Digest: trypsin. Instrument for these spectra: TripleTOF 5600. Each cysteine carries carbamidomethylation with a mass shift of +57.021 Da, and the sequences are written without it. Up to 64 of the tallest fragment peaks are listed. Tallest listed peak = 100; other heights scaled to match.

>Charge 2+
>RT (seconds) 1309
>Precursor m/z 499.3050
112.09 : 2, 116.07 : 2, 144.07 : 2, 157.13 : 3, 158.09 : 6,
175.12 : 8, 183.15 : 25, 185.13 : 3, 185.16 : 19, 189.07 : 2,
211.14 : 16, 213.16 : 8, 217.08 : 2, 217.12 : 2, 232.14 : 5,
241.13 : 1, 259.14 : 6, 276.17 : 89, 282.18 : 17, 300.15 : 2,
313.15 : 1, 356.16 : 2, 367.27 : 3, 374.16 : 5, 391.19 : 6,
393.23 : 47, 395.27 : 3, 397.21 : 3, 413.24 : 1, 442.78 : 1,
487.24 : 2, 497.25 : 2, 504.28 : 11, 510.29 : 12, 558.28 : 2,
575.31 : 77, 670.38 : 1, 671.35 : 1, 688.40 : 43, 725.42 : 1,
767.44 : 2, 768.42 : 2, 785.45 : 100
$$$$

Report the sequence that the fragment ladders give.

The uncharged mass of the precursor at m/z 499.3050 (2+) is 996.595 Da.

y-ion ladder, read starting at the C-terminus, from H2O plus a proton (19.018):
y1 175.12: +156.10 = R
y2 276.17: +101.05 = T
y3 391.19: +115.02 = D
y4 504.28: +113.09 = L/I
y5 575.31: +71.03 = A
y6 688.40: +113.09 = L/I
y7 785.45: +97.05 = P
From the last y ion to the whole peptide (MH+): 212.15 = possibly L/I + V

Combined: {212.15}PLALDTR. These steps give only the mass of each gap. L = Leu or Ile.

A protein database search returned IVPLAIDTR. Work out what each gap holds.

212.15 = IV (calculated 212.152)
Peptide mass: 996.597 Da (calculated).

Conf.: 0.99
Fragment matches: imm. R-NH3 = 112.09 | y1-NH3 = 158.09 | y1 = 175.12 | PL-CO internal = 183.15 | LA internal = 185.13 | a2 = 185.16 | PL internal = 211.14 | b2 = 213.16 | DT internal = 217.08 | y2-NH3 = 259.14 | y2 = 276.17 | PLA internal = 282.18 | AID internal = 300.15 | y3-NH3 = 374.16 | y3 = 391.19 | y7²⁺ = 393.23 | PLAI internal = 395.27 | LAID internal = 413.24 | y4 = 504.28 | PLAID internal = 510.29 | y5-NH3 = 558.28 | y5 = 575.31 | y6 = 688.40 | y7-H2O = 767.44 | y7-NH3 = 768.42 | y7 = 785.45